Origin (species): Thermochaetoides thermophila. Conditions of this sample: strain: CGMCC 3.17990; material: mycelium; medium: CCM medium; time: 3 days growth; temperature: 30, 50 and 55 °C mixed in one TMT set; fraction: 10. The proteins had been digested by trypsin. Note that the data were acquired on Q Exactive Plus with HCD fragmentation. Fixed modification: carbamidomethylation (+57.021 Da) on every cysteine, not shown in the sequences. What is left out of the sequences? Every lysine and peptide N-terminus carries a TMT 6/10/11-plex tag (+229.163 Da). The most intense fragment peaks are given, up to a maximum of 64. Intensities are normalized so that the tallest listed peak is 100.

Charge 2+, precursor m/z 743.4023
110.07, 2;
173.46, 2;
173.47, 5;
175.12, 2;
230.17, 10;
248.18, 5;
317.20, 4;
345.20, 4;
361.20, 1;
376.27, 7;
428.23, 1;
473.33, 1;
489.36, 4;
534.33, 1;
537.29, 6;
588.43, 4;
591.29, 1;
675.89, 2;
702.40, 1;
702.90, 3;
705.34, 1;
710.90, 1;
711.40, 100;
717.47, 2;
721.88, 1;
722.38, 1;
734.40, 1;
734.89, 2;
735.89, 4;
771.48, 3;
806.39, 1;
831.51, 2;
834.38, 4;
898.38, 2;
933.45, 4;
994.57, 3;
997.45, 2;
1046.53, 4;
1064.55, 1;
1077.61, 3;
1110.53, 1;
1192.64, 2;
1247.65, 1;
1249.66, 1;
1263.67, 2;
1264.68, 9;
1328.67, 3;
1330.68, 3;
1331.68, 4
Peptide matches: {"DM[+15.9949]YNEVLK": 0.99}
Monoisotopic mass: 1484.7951 Da; Error: -3.4 ppm; Source protein: Acetyl-CoA carboxylase-like protein (CTHT_0021690, G0S3L5); Organism: Chaetomium thermophilum; Residues the ladder does not order: none
Fragment ions: 376.27 y1 | 489.36 y2 | 588.43 y3 | 717.47 y4 | 831.51 y5 | 994.57 y6 | 345.20 b1 | 898.38 b5 | 997.45 b6 | 1110.53 b7 | 1077.61 y7-64 | 428.23 b2-64 | 591.29 b3-64 | 705.34 b4-64 | 834.38 b5-64 | 933.45 b6-64 | 1046.53 b7-64 | 317.20 a1 | 711.40 precursor-64^2 | 734.40 precursor-18^2 | 734.89 precursor-17^2 | 230.17 intact tag